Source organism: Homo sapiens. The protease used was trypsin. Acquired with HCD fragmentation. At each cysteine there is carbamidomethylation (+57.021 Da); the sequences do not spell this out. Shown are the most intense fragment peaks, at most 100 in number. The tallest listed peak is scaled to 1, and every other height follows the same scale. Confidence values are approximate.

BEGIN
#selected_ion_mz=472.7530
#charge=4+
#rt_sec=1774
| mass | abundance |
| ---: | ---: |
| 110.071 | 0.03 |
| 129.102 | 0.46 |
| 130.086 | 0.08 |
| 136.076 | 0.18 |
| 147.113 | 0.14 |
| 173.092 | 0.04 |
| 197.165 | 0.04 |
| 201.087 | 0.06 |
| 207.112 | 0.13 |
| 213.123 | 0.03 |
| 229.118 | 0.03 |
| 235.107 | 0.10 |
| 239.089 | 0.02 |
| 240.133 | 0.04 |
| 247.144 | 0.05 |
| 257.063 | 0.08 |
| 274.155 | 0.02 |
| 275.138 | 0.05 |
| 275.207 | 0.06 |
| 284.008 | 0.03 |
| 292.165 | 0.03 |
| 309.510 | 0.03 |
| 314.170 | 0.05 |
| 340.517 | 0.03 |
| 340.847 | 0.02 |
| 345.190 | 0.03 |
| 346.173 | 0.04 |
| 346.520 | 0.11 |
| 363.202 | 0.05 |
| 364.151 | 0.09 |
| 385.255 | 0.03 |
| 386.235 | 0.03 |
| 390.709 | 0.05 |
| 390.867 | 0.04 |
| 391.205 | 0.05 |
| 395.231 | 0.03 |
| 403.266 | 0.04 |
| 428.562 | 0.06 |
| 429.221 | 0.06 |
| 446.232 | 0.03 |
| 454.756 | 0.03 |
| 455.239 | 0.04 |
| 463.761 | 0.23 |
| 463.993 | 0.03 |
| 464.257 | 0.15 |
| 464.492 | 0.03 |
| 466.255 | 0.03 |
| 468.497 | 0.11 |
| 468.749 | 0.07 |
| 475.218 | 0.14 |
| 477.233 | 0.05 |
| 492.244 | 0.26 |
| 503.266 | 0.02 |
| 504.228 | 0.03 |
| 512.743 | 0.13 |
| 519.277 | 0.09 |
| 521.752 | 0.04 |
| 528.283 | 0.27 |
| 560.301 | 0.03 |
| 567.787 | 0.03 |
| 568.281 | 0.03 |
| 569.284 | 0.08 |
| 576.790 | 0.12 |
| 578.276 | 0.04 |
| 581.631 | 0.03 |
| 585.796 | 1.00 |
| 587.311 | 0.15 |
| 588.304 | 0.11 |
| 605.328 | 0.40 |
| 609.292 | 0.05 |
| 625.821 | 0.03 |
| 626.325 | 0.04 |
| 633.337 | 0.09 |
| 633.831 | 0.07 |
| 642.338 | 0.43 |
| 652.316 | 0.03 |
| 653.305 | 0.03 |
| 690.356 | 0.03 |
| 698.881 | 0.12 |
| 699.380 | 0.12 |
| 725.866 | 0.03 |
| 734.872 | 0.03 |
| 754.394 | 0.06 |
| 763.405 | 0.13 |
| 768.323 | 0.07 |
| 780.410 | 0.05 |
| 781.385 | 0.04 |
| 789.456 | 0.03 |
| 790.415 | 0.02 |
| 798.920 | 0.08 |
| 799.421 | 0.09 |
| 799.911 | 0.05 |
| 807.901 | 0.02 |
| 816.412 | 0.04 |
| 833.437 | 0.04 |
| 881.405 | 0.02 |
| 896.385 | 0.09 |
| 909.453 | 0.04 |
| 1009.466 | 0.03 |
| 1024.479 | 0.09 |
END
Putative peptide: KYAELLDEHRTEQKK
Confidence in the match: confident, 99%
Other possibilities: -
Modified residues: none
Molecular formula: C82H134N24O27
Calculated monoisotopic mass: 1886.9850 Da
Mass error: -1.1 ppm
Bonds covered: 11 of 14
Protein: Beta-taxilin (TXLNB, Q8N3L3)
Organism: Homo sapiens
Precursor neutral mass: 1886.983 Da
Peaks accounted for: 585.796 is y9^2+; 129.102 is y1-H2O; 642.338 is y10^2+; 605.328 is b5; 528.283 is y8^2+; 492.244 is b4; 463.761 is y7^2+; 136.076 is immonium Y; 475.218 is b4-NH3; 147.113 is y1; 763.405 is y12^2+; 207.112 is int YA-CO; 699.380 is y11^2+ isotope; 698.881 is y11^2+; 576.790 is y9-H2O^2+; 588.304 is b5-NH3; 468.497 is parent-NH3^4+; 235.107 is int YA; 799.421 is y13^2+ isotope; 364.151 is int YAE; 519.277 is y8-H2O^2+; 633.337 is y10-H2O^2+; 130.086 is y1-NH3; 798.920 is y13^2+; 633.831 is y10-NH3^2+; 468.749 is parent-NH3^4+ isotope; 201.087 is int AE; 428.562 is y10^3+; 275.207 is y2; 754.394 is y12-H2O^2+; 314.170 is int AEL; 363.202 is b3; 477.233 is int YAEL; 275.138 is b2-NH3; 833.437 is b7; 390.867 is y9^3+; 173.092 is int AE-CO; 346.173 is b3-NH3; 816.412 is b7-NH3; 403.266 is y3; 110.071 is immonium H; 386.235 is y3-NH3; 454.756 is y7-H2O^2+; 292.165 is b2; 466.255 is y11^3+; 229.118 is int LD; 395.231 is y6^2+; 385.255 is y3-H2O; 309.510 is y7^3+; 345.190 is b3-H2O; 789.456 is y6; 274.155 is b2-H2O